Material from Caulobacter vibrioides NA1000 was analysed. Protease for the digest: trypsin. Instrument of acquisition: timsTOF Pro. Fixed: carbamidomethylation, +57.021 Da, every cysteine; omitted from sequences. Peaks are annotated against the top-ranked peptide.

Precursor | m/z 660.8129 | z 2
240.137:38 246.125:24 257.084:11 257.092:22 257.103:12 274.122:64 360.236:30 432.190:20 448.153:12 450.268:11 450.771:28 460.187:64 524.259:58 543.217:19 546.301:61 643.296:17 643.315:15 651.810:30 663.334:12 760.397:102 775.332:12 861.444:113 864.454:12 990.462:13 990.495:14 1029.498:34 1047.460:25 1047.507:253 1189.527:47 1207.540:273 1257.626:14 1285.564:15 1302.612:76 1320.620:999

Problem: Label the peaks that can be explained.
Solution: 246.125 is a2, 274.122 is b2, 360.236 is y3, 432.190 is a4, 448.153 is internal CGET, 460.187 is b4, 524.259 is y10^2, 546.301 is y5, 643.315 is y6-H2O, 651.810 is precursor-H2O^2, 760.397 is y7, 775.332 is b7, 861.444 is y8, 990.495 is y9, 1029.498 is y10-H2O, 1047.507 is y10, 1189.527 is y11-H2O, 1207.540 is y11, 1320.620 is precursor

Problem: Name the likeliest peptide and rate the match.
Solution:
#1 LCGETVDADGKR 99%